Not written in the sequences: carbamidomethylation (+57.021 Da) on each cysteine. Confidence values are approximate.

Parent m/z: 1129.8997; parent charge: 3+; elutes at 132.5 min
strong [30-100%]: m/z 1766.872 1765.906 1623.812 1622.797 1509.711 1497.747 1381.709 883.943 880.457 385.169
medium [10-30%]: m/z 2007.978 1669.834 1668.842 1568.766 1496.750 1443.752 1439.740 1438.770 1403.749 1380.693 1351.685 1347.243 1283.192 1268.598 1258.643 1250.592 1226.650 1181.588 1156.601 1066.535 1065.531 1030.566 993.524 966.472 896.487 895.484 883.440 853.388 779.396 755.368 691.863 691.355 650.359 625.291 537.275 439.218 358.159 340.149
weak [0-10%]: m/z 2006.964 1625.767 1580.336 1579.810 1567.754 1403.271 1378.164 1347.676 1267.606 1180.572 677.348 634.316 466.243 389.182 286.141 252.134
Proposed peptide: LMQDDLHIVDSLELPTADPQYLTELAQYR - secure
Elemental formula: C150H235N37O50S; Calculated mass: 3386.6704 Da; Precursor mass error: +2.0 ppm; Bonds covered: 19 of 28; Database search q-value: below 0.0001; Protein: Large ribosomal subunit protein uL4m (Mrpl4, G3H6D5); Position in protein: 182-210; Organism: Cricetulus griseus; Measured neutral mass: 3386.677 Da; Residues whose order the peaks leave open: L1-H7, P19-Q20, Q27-R29
Peak labels:
1381.709	y_11
1623.812	b_14 isotope
385.169	internal PTAD
1622.797	b_14
1509.711	b_13
1765.906	y_15
883.943	y_15^2 isotope
880.457	y_7
1497.747	y_12 isotope
993.524	y_8
883.440	y_15^2
691.863	y_11^2 isotope
966.472	b_8
1496.750	y_12
537.275	y_4
691.355	y_11^2
650.359	y_5
853.388	b_7
1156.601	y_9
1066.535	b_9 isotope
2007.978	y_17
755.368	b_13^2
1065.531	b_9
779.396	y_6
1568.766	y_13 isotope
1669.834	y_14 isotope
1380.693	b_12
1268.598	b_11 isotope
625.291	b_11-18^2
1250.592	b_11-17
1668.842	y_14
1267.606	b_11
2006.964	b_18
1567.754	y_13
1180.572	b_10
466.243	y_3
634.316	y_10-17^2
389.182	internal PQY

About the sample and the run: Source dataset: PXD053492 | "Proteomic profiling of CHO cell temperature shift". Taxonomy: Cricetulus griseus. Cells were lysed in RIPA buffer with sonication, then digested with trypsin by semi-automated SP3. Peptides were separated by nano C18 reversed-phase LC with a 150 min gradient and analysed by Orbitrap DDA (top 20 HCD) in positive mode. Recorded for this sample: strain: CHO-K1 (monoclonal antibody producing); material: cells; medium: SFM-II; treatment: 37 °C (no shift). The proteins were cleaved with trypsin. These are HCD spectra acquired on Orbitrap Eclipse.